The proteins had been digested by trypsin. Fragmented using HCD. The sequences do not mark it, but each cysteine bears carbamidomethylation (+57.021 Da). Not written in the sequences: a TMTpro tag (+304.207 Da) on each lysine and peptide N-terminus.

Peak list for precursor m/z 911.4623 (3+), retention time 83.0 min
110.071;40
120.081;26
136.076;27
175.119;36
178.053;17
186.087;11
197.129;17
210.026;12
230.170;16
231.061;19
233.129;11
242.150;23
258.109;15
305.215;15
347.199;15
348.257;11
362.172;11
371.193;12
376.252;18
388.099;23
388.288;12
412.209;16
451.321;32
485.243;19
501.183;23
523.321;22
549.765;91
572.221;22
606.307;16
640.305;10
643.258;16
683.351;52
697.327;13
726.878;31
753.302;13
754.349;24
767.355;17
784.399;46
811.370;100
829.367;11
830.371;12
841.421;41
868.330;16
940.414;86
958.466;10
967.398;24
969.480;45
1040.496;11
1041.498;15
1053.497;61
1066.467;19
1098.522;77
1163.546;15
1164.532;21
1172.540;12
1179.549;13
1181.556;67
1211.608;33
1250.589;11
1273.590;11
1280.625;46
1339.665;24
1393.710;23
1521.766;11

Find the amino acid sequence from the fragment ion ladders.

Precursor: m/z 911.4623; charge: 3+; neutral mass: 2731.365 Da.

From the C-terminus, the y series, with water plus one proton (19.018) as its origin:
y1 175.119: +156.101 = R
y(n) 640.305: +465.186 = an open gap
y(n) 697.327: +57.022 = G
y(n) 754.349: +57.022 = G
y(n) 811.370: +57.021 = G
y(n) 940.414: +129.044 = E
y(n) 1053.497: +113.083 = L/I
y(n) 1181.556: +128.059 = Q
y(n) 1280.625: +99.069 = V
y(n) 1393.710: +113.085 = L/I
y(n) 1521.766: +128.056 = Q
Taking the last y ion from MH+ leaves 1210.61 = an open gap

We read the b series from the N-terminus, starting from a proton (1.007):
b1 376.252: +375.245 = A with the terminal +304.21
b2 523.321: +147.069 = F
b3 683.351: +160.030 = C(+57.02)
b4 784.399: +101.048 = T
b5 841.421: +57.022 = G
b6 969.480: +128.059 = Q
b7 1098.522: +129.042 = E
b8 1211.608: +113.086 = L/I
b9 1339.665: +128.057 = Q

So far the sequence reads AFCTGQELQLVQLEGGG{465.186}R, with masses in place of the unread parts. I and L are not distinguished.

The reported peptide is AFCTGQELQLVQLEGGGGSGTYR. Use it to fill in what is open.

465.186 Da is GSGTY, whose residues add up to 465.186.
Calculated mass 2731.356 Da; observed 2731.365 Da.

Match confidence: 0.99
Fragment ions:
- y1, 175.119
- y6, 640.305
- y7, 697.327
- y8, 754.349
- y9, 811.370
- y10, 940.414
- y11, 1053.497
- y12, 1181.556
- y13, 1280.625
- y14, 1393.710
- y15, 1521.766
- b1, 376.252
- b2, 523.321
- b3, 683.351
- b4, 784.399
- b5, 841.421
- b6, 969.480
- b7, 1098.522
- b8, 1211.608
- b9, 1339.665
- y12-H2O, 1163.546
- y12-NH3, 1164.532
- a1, 348.257
- int. GQ, 186.087
- int. LQ, 242.150
- int. QE, 258.109
- int. QEL, 371.193
- Imm-F, 120.081
- Imm-Y, 136.076
- whole tag, 305.215